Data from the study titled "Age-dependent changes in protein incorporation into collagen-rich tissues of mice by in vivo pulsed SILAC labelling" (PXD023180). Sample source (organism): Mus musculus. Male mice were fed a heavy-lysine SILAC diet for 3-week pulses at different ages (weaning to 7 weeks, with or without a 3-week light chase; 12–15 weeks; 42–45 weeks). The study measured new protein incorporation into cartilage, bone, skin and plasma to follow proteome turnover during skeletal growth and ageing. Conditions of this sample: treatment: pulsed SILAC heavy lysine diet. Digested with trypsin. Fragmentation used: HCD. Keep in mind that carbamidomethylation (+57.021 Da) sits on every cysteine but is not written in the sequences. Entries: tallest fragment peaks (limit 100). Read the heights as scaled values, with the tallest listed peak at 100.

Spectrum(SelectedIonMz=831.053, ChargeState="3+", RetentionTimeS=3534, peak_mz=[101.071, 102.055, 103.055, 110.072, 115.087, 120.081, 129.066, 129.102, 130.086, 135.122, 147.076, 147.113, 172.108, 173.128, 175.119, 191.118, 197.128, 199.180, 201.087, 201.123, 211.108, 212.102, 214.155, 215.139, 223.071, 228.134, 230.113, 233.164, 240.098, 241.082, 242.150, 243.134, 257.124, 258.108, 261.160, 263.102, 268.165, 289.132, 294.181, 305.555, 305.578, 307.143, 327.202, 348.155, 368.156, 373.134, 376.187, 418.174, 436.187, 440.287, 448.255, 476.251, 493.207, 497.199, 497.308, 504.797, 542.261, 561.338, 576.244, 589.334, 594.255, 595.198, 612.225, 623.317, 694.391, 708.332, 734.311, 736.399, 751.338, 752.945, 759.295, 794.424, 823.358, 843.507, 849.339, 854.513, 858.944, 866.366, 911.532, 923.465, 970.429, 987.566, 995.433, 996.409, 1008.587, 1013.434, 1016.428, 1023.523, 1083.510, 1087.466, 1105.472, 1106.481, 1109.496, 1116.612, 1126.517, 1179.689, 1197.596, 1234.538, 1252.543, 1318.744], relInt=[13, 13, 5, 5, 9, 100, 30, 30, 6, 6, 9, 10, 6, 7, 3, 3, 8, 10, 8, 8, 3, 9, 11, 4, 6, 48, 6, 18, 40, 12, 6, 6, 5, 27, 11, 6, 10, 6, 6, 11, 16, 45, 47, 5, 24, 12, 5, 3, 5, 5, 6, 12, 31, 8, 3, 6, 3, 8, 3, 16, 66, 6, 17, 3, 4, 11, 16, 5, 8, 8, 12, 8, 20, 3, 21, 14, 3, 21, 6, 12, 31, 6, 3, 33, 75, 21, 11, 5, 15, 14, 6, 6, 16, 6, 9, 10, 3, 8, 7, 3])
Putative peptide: EQQEDFKEAFLLFDR(+0.98)TGECK
Reliability: fairly high
Molecular formula: C109H163N27O38S
Matched intensity: 56%
Cleavages seen: 12 of 19
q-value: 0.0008
Protein match: Myosin light chain 1/3, skeletal muscle isoform (Myl1, P05977)
Position in protein: 44-63
Organism: Mus musculus
Stretches of unproven order: E1-Q2, Q3-A9
Assigned peaks:
immonium Q: 101.07
a(1): 102.06
immonium F: 120.08
y(1)-H2O: 129.10
y(1)-NH3: 130.09
y(1): 147.11
internal EA: 201.09
a(2): 230.11
internal FL-CO: 233.16
b(2)-H2O: 240.10
b(2)-NH3: 241.08
internal QQ: 257.12
b(2): 258.11
internal FL: 261.16
internal DF: 263.10
y(2)-H2O: 289.13
y(2): 307.14
internal EAF: 348.16
b(3)-H2O: 368.16
internal QED: 373.13
internal LFD: 376.19
y(3)-H2O: 418.17
y(3): 436.19
internal FKEA: 476.25
y(4): 493.21
b(4)-H2O: 497.20
y(5)-H2O: 576.24
y(5): 594.26
b(5)-H2O: 612.23
y(6)-NH3: 734.31
y(6): 751.34
b(6)-H2O: 759.30
y(7)-NH3: 849.34
y(7): 866.37
y(8)-H2O: 995.43
y(8)-NH3: 996.41
y(8): 1013.43
b(8)-H2O: 1016.43
b(9)-H2O: 1087.47
b(9): 1105.47
b(9) 13C: 1106.48
y(9)-NH3: 1109.50
y(9): 1126.52
b(10)-H2O: 1234.54
b(10): 1252.54